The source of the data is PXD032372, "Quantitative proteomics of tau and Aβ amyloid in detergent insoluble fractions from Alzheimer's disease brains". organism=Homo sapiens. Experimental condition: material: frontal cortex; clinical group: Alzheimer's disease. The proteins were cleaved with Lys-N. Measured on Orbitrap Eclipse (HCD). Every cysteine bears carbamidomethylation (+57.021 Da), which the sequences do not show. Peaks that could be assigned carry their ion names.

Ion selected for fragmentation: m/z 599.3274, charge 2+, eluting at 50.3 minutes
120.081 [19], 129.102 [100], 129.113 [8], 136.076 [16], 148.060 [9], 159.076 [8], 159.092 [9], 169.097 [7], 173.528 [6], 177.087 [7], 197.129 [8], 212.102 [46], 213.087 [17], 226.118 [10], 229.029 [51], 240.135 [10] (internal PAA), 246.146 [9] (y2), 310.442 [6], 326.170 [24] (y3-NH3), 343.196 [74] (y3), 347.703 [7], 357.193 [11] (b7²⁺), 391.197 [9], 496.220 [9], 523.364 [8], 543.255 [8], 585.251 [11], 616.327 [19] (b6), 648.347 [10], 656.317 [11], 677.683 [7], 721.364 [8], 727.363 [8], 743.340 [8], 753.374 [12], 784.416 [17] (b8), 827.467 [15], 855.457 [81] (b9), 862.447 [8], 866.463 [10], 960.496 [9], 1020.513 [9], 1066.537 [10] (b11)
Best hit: KALSTDPAAPNL, 99%
Formula: C52H88N14O18 | Theoretical neutral mass: 1196.6401 Da | Share of listed intensity explained: 34% | Bond coverage: 6 of 11 | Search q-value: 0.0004 | From protein: Talin-1 (TLN1, Q9Y490) | Protein positions: 1320-1331 | Observed mass: 1196.640 Da | Stretches of unproven order: K1-D6